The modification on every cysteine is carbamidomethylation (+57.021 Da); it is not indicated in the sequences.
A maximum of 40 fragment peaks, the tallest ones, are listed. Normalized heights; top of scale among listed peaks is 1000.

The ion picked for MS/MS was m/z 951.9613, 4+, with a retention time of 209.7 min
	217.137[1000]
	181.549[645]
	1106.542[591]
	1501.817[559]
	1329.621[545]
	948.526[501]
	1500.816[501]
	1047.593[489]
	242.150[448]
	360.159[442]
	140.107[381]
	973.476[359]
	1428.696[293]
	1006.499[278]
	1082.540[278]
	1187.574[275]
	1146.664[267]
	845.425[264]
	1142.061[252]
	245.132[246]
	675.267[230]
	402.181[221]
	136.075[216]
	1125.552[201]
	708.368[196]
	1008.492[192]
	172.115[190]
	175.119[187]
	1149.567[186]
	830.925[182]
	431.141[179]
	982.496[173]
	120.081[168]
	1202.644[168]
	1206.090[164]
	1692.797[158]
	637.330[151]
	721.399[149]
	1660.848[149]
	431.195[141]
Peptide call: MLDAEDIVGTARPDEK[+56.0262]AIMTYVSSFYHAFSGAQK [0.35]
Precursor neutral mass: 3803.816 Da
Fragment annotation:
	217.137[1000] "a2"
	181.549[645] "unassigned"
	1106.542[591] "unassigned"
	1501.817[559] "unassigned"
	1329.621[545] "y12"
	948.526[501] "unassigned"
	1500.816[501] "unassigned"
	1047.593[489] "unassigned"
	242.150[448] "unassigned"
	360.159[442] "b3"
	140.107[381] "unassigned"
	973.476[359] "y26+++"
	1428.696[293] "y13"
	1006.499[278] "y27+++"
	1082.540[278] "y29+++"
	1187.574[275] "y32+++"
	1146.664[267] "unassigned"
	845.425[264] "y8"
	1142.061[252] "unassigned"
	245.132[246] "b2"
	675.267[230] "b6"
	402.181[221] "unassigned"
	136.075[216] "Imm-Y"
	1125.552[201] "y30+++"
	708.368[196] "y7"
	1008.492[192] "y9"
	172.115[190] "unassigned"
	175.119[187] "unassigned"
	1149.567[186] "unassigned"
	830.925[182] "unassigned"
	431.141[179] "internal DAED"
	982.496[173] "b18-H2O++"
	120.081[168] "Imm-F"
	1202.644[168] "unassigned"
	1206.090[164] "unassigned"
	1692.797[158] "y15"
	637.330[151] "y6"
	721.399[149] "unassigned"
	1660.848[149] "unassigned"
	431.195[141] "b4"

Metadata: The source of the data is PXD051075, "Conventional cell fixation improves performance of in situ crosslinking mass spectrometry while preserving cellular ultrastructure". Species in the dataset: Escherichia coli and Homo sapiens. The study tests whether pre-fixing cells with 4% formaldehyde, optionally followed by Triton X-100 permeabilization, preserves cell structure and improves in situ protein labeling and crosslinking for crosslinking mass spectrometry. These runs are monovalent NHS-ester labeling experiments in A549 lung carcinoma cells, comparing live cells with formaldehyde-fixed and fixed plus permeabilized cells, to measure the percent of the proteome labeled. Sample conditions: strain: A549; material: cells; treatment: 4% formaldehyde fixation; dose: 1 mM labeling reagent; time: 30 min labeling; medium: Ham's F-12K with 10% FBS. The sample was digested using trypsin. Spectra were acquired by HCD fragmentation; the instrument was Orbitrap Eclipse.